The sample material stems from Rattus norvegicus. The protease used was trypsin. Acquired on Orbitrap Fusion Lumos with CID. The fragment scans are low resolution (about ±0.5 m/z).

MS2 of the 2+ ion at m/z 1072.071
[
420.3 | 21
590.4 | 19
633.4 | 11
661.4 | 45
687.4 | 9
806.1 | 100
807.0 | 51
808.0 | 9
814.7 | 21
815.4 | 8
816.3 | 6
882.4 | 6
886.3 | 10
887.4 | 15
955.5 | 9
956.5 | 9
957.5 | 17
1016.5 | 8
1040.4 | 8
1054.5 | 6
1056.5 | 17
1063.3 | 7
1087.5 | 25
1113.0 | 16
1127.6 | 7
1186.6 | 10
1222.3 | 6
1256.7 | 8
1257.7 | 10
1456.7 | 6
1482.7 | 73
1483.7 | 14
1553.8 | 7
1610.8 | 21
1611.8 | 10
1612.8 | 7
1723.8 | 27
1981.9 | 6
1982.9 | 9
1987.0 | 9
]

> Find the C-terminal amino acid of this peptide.
The residue is arginine (R).

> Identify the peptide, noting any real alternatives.
(tmtpro)-DLGAPQAVAEAELAEAQR
Probability: 99%

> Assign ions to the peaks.
420.3 b1 | 590.4 b3 | 633.4 a4 | 661.4 b4 | 687.4 y6 | 806.1 y16++ | 886.3 b6 | 887.4 y8 | 957.5 b7 | 1016.5 y9 | 1056.5 b8 | 1063.3 prec-H2O++ | 1087.5 y10 | 1127.6 b9 | 1186.6 y11 | 1256.7 b10 | 1257.7 y12 | 1456.7 b12 | 1482.7 y14 | 1483.7 y14 13C | 1553.8 y15 | 1610.8 y16 | 1611.8 y16 13C | 1723.8 y17